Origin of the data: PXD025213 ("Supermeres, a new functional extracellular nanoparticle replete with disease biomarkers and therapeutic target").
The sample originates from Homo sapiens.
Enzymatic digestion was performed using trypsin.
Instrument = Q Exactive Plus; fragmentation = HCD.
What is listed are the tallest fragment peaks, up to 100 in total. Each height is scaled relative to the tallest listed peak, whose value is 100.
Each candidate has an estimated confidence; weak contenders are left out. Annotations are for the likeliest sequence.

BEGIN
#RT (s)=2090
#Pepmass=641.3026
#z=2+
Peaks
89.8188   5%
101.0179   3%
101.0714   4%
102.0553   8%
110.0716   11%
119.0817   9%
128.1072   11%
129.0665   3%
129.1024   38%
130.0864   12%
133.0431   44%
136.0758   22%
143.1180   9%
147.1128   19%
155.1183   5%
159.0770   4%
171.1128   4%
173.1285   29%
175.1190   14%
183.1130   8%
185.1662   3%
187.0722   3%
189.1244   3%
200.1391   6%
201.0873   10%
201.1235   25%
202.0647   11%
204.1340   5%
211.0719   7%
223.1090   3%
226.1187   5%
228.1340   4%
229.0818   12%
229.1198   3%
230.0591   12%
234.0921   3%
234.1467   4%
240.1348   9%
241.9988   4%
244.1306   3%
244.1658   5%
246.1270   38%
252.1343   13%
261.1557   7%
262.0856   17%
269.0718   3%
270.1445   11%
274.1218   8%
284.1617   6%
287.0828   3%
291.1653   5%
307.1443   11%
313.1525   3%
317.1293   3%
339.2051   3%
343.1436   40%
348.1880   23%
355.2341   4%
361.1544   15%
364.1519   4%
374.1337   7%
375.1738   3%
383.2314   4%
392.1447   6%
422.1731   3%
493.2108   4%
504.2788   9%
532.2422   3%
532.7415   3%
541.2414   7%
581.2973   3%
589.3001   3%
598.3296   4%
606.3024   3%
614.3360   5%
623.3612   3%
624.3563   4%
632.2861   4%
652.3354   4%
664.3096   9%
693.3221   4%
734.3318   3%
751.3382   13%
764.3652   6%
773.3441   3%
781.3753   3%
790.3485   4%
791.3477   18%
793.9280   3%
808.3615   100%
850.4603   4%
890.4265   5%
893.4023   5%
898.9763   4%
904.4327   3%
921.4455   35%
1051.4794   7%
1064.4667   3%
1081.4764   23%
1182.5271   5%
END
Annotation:
mz,ion
129.1024,y1-H2O+
130.0864,y1-NH3+
133.0431,immonium C(cam)
143.1180,int(IG-CO)
147.1128,y1+
171.1128,int(IG)
173.1285,a2+
183.1130,b2-H2O+
201.1235,b2+
234.0921,int(TC(cam)-CO)
244.1306,y2-NH3+
246.1270,int(C(cam)I-CO)
261.1557,y2+
262.0856,int(TC(cam))
274.1218,int(C(cam)I)
317.1293,int(C(cam)GV)
343.1436,b3-H2O+
348.1880,y3+
361.1544,b3+
504.2788,y5+
532.2422,y10-H2O++
532.7415,y10-H2O++ isotope
541.2414,y10++
664.3096,y6+
751.3382,y7+
790.3485,y8-H2O+
808.3615,y8+
921.4455,y9+
1081.4764,y10+
1182.5271,y11+
Candidates:
1. VTC(cam)IGSC(cam)GVSNK (99%)
Mods: carbamidomethylation on C3 and carbamidomethylation on C7; Elemental formula: C50H88N16O19S2; Mass error: +4.2 ppm; Intensity explained: 58%; Bond coverage: 10 of 11; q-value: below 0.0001; Protein match: Arrestin domain-containing protein 1 (ARRDC1, Q8N5I2); Location: 43-54; Organism: Homo sapiens; Observed mass: 1280.591 Da